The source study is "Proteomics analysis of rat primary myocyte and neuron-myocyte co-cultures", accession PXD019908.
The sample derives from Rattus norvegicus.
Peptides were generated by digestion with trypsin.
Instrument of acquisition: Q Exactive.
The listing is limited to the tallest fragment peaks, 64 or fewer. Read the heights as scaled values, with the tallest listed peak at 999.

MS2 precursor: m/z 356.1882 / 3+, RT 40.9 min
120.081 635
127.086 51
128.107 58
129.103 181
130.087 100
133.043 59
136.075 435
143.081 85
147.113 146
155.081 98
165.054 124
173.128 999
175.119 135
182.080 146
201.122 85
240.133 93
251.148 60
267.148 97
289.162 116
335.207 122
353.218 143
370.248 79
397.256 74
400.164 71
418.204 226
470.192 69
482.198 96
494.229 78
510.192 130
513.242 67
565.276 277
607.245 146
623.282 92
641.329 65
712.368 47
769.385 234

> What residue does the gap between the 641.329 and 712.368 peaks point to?
A gap of 71.039 fits alanine (A), residue mass 71.037.

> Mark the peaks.
y1	147.11
y3	397.26
y5	641.33
y6	712.37
y7	769.39
b2	201.12
y1-H2O	129.10
y1-NH3	130.09
a2	173.13
internal PGAED	470.19
internal PGAEDH	607.25

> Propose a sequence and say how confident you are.
SLPGAEDHIK - firm, 99%

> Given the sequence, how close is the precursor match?
The computed m/z is 356.1891; the error is therefore -2.5 ppm.